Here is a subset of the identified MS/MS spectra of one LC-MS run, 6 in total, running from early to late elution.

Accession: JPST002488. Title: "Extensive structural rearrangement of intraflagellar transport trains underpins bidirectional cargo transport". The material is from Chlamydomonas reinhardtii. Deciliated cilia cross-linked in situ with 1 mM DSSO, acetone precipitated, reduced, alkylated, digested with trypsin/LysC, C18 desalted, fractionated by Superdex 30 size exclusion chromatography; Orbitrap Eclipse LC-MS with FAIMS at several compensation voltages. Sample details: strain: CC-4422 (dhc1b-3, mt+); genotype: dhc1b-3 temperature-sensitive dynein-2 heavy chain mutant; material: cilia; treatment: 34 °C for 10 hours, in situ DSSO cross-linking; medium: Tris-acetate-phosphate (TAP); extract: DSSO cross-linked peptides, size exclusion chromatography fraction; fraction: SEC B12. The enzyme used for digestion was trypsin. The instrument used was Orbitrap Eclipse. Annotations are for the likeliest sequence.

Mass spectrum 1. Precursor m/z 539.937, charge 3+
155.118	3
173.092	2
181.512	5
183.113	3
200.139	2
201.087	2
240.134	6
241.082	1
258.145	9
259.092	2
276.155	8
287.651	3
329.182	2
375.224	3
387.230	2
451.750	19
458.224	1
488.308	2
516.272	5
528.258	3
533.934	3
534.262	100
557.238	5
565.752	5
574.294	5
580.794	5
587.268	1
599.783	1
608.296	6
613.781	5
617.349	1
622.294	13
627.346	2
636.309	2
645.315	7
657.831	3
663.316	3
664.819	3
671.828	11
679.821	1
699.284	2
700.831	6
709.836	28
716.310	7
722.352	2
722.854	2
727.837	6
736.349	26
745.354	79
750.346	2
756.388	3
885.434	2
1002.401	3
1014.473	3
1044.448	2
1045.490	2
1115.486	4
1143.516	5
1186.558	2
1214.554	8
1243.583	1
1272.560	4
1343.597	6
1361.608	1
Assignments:
276.155 → y2+
375.224 → y3+
488.308 → y4+
617.349 → y5+
387.230 → y6++
451.750 → y7++
516.272 → y8++
580.794 → y9++
645.315 → y10++
709.836 → y11++
745.354 → y12++
200.139 → b2+
329.182 → b3+
458.224 → b4+
587.268 → b5+
716.310 → b6+
565.752 → b9++
1243.583 → b10+
622.294 → b10++
671.828 → b11++
736.349 → b12++
258.145 → y2-H2O+
636.309 → y10-H2O++
700.831 → y11-H2O++
183.113 → b2-NH3+
699.284 → b6-NH3+
557.238 → b9-NH3++
613.781 → b10-NH3++
663.316 → b11-NH3++
727.837 → b12-NH3++
533.934 → precursor-H2O+++
534.262 → precursor-NH3+++
173.092 → internal AE-CO
201.087 → internal AE
241.082 → internal EE-H2O
259.092 → internal EE
Matches: {"KAEEEEERELVEK": 0.99}
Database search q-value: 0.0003

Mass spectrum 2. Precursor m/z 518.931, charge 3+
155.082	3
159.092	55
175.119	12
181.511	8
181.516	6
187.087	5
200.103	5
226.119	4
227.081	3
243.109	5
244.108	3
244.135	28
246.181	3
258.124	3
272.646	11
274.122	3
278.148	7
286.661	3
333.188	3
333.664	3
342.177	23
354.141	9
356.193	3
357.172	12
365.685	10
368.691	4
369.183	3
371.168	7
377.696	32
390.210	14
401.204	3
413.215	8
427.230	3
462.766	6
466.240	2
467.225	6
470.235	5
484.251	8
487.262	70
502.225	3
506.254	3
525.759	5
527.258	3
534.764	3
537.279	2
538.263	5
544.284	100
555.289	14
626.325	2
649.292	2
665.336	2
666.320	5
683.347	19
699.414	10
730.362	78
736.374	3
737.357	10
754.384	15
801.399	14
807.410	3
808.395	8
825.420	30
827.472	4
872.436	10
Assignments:
175.119 → y1+
333.188 → y3+
390.210 → y4+
487.262 → y5+
244.135 → y5++
544.284 → y6+
272.646 → y6++
730.362 → y7+
365.685 → y7++
801.399 → y8+
401.204 → y8++
872.436 → y9+
243.109 → b2+
371.168 → b3+
484.251 → b4+
555.289 → b5+
683.347 → b6+
754.384 → b7+
825.420 → b8+
470.235 → y5-NH3+
527.258 → y6-NH3+
357.172 → y7-NH3++
354.141 → b3-NH3+
466.240 → b4-H2O+
467.225 → b4-NH3+
537.279 → b5-H2O+
538.263 → b5-NH3+
665.336 → b6-H2O+
666.320 → b6-NH3+
736.374 → b7-H2O+
737.357 → b7-NH3+
807.410 → b8-H2O+
808.395 → b8-NH3+
155.082 → internal GP
200.103 → internal AQ
244.108 → internal WG
258.124 → internal AW
342.177 → internal AQAA
356.193 → internal NQL
427.230 → internal NQLA
159.092 → imm W
Matches: {"QNQLAQAAWGPGGTR": 0.99}
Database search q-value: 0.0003

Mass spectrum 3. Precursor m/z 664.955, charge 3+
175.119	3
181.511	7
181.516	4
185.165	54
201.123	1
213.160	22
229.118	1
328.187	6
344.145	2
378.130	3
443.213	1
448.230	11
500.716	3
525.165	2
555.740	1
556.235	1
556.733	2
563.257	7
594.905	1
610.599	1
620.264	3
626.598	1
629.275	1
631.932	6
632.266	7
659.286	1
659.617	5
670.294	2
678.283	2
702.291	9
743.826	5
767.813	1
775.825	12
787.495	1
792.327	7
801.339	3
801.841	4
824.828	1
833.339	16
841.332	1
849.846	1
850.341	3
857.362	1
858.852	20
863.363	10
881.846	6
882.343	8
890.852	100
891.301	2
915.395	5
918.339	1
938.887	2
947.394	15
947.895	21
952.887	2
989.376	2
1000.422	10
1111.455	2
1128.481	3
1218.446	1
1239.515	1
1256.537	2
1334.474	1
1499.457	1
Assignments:
175.119 → y1+
448.230 → y3+
563.257 → y4+
678.283 → y5+
792.327 → y6+
863.363 → y7+
1000.422 → y8+
500.716 → y8++
1128.481 → y9+
1256.537 → y10+
702.291 → y11++
775.825 → y12++
833.339 → y13++
890.852 → y14++
947.394 → y15++
631.932 → y15+++
213.160 → b2+
328.187 → b3+
443.213 → b4+
1111.455 → y9-NH3+
555.740 → y9-H2O++
556.235 → y9-NH3++
1239.515 → y10-NH3+
620.264 → y10-NH3++
670.294 → y11-CH4SO++
743.826 → y12-CH4SO++
801.339 → y13-CH4SO++
824.828 → y13-NH3++
858.852 → y14-CH4SO++
881.846 → y14-H2O++
882.343 → y14-NH3++
915.395 → y15-CH4SO++
938.887 → y15-NH3++
185.165 → a2+
201.123 → internal LD-CO
229.118 → internal LD
344.145 → internal LDD
378.130 → internal DDF
525.165 → internal DDFM[+15.9949]
556.733 → y9-NH3++ 13C
632.266 → y15+++ 13C
801.841 → y13-CH4SO++ 13C
947.895 → y15++ 13C
Matches: {"VLDDFM[+15.9949]QQHANDDSWR": 0.99}
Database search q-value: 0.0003

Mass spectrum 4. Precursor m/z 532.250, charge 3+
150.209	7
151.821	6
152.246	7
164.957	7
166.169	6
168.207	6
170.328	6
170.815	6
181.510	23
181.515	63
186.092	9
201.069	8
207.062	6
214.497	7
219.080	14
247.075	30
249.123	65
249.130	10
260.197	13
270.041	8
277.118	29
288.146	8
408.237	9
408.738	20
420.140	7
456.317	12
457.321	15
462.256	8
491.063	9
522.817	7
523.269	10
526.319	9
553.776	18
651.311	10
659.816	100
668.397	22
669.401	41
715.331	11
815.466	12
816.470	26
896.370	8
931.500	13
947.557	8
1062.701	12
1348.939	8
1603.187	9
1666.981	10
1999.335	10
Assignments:
260.197 → y2+
553.776 → y9++
659.816 → y11++
277.118 → b2+
651.311 → y11-NH3++
715.331 → y12-H2O++
249.123 → a2+
Matches: {"FEPDHTGWMAYIK": 0.90}
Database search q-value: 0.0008

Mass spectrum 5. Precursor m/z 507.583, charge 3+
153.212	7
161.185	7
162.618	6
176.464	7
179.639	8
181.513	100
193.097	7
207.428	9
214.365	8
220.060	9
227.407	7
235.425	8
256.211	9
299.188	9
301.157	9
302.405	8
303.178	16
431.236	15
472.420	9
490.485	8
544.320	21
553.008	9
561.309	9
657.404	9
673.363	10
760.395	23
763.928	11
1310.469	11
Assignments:
303.178 → y3+
431.236 → y4+
544.320 → y5+
673.363 → y6+
760.395 → y7+
Matches: {"WLVAC[+57.0215]MSELQGAR": 0.90}
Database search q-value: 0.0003

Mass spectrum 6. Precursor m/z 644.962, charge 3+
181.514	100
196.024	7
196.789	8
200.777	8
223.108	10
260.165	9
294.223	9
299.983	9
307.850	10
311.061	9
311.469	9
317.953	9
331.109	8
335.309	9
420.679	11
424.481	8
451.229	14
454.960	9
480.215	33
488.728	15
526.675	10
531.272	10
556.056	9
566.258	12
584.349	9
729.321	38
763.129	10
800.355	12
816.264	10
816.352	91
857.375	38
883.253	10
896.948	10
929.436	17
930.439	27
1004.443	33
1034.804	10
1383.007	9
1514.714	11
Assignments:
451.229 → y3+
566.258 → y4+
729.321 → y5+
816.352 → y6+
929.436 → y7+
800.355 → b7+
857.375 → b8+
1004.443 → b9+
420.679 → b8-NH3++
Matches: {"DADRDLNGFLSYDEFR": 0.90}
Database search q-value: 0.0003